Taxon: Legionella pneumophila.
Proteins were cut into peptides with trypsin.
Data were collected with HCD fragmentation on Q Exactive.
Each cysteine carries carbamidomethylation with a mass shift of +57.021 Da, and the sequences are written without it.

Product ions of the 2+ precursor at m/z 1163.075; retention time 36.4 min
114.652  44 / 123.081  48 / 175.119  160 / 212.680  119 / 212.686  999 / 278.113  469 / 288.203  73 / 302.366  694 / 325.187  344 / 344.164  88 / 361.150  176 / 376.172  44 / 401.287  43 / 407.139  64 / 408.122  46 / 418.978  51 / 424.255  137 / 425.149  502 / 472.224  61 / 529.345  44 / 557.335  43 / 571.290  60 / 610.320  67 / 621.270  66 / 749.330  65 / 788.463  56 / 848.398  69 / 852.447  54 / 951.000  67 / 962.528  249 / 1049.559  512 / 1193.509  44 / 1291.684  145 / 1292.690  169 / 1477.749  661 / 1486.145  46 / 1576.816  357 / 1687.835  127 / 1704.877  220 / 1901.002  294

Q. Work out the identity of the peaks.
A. y1 = 175.119, b2 = 278.113, y2 = 288.203, internal PVQ = 325.187, internal M[Oxidation]PV = 344.164, b3-CH4SO = 361.150, y3 = 401.287, b3-H2O = 407.139, b3-NH3 = 408.122, internal PVQV = 424.255, b3 = 425.149, internal M[Oxidation]PVQ = 472.224, y4 = 529.345, internal PVQVGE = 610.320, b5 = 621.270, b6 = 749.330, y7 = 788.463, b7 = 848.398, y18(2+) = 951.000, y9 = 962.528, y10 = 1049.559, y12 = 1291.684, y12 isotope = 1292.690, y14 = 1477.749, y15 = 1576.816, y16-NH3 = 1687.835, y16 = 1704.877, y18 = 1901.002

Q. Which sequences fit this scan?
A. NYM[Oxidation]PVQVGEEISSSSTAQIIR
Confidence: very high

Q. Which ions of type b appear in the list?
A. b2, b3, b5, b6 and b7.

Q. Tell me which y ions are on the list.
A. y1, y2, y3, y4, y7, y9, y10, y12, y14, y15, y16 and y18.